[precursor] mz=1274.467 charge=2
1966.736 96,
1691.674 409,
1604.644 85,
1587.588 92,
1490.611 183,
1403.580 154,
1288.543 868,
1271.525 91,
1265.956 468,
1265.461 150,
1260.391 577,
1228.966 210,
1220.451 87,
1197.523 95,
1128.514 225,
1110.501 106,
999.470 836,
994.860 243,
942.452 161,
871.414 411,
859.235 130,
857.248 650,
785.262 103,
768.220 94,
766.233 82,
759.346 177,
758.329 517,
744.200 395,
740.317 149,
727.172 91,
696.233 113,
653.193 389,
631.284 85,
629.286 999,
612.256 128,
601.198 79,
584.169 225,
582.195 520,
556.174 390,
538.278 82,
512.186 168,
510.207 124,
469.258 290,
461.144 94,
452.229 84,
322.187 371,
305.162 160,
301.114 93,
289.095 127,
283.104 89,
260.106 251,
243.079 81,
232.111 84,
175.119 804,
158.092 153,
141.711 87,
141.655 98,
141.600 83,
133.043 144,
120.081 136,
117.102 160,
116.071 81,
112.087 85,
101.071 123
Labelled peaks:
629.286: y4
1288.543: y10
999.470: y8
175.119: y1
857.248: b7
1260.391: b11
582.195: b5
758.329: y5
1265.956: p-NH3++
871.414: y6
1691.674: y14
322.187: y2
469.258: y3
260.106: b2
1128.514: y9
1490.611: y12
942.452: y7
305.162: y2-NH3
1403.580: y11
158.092: y1-NH3
1265.461: p-H2O++
740.317: y5-H2O
133.043: C(cam) immonium
120.081: F immonium
612.256: y4-NH3
289.095: int. C(+57.02)Q
101.071: Q immonium
1110.501: y9-H2O
1966.736: y16
1271.525: y10-NH3
1604.644: y13
112.087: R-NH3 immonium
232.111: a2
452.229: y3-NH3
Ranking:
1. VC(+57.02)QGDC(+57.02)DSNSDC(+57.02)EGALEC(+57.02)FFR, carrying a sodium ion in place of a proton (+21.982 Da) at an undetermined site	90%

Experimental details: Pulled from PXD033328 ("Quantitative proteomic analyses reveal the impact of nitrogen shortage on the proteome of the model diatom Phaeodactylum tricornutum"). Organism of origin: Phaeodactylum tricornutum. Recorded for this sample: strain: Pt1 CCMP2561; material: cells; time: 7 days. Enzyme: trypsin. Which instrument and fragmentation? Q Exactive HF and HCD.